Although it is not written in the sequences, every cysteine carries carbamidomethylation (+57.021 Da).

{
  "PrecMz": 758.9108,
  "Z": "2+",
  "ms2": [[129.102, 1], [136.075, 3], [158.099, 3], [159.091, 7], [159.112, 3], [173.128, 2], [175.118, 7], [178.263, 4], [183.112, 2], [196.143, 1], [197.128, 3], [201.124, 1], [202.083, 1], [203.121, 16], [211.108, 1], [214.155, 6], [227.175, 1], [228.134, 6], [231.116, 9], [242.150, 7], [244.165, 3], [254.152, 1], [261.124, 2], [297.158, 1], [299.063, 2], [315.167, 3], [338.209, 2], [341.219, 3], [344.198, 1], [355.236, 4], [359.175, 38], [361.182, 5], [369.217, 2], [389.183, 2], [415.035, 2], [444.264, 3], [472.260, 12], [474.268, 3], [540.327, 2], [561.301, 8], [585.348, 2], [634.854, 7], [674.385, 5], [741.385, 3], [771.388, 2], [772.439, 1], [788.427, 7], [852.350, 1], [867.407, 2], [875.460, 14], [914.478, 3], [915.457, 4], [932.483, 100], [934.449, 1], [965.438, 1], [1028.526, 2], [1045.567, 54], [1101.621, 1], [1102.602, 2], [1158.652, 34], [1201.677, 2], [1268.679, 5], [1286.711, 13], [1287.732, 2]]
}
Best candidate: MVQLLGSNLSLGER (99%)
Chemical formula: C64H113N19O21S
Share of listed intensity explained: 84%
Precursor neutral mass: 1515.807 Da
Order not shown by the fragments: M1-V2, G12-E13
What each peak is: 173.128 internal LS-CO; 175.118 y1; 183.112 internal LS-H2O; 201.124 internal LS; 202.083 internal SN; 203.121 a2; 214.155 internal QL-CO; 227.175 internal LL; 228.134 internal VQ; 231.116 b2; 242.150 internal QL; 297.158 internal SNL-H2O; 315.167 internal SNL; 341.219 internal VQL; 355.236 internal QLL; 359.175 b3; 361.182 y3; 444.264 a4; 472.260 b4; 474.268 y4; 561.301 y5; 585.348 b5; 634.854 y12-H2O 2+; 674.385 y6; 788.427 y7; 875.460 y8; 914.478 y9-H2O; 915.457 y9-NH3; 932.483 y9; 1045.567 y10; 1158.652 y11; 1286.711 y12

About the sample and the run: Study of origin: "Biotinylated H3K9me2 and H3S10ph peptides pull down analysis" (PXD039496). Sample species: Mus musculus. Mouse spermatogonial stem cells were differentiated in vitro for 48 h by co-culture with testicular somatic cells, and lysates were used for pull-down with biotinylated histone H3 peptides. Unmodified H3, H3K9me2 and H3S10ph peptide baits (three replicates each) were compared to identify modification-specific binding proteins. Digestion enzyme: trypsin. Spectra from Orbitrap Fusion Lumos. Charge deconvolution was applied to those fragments whose charge was readable.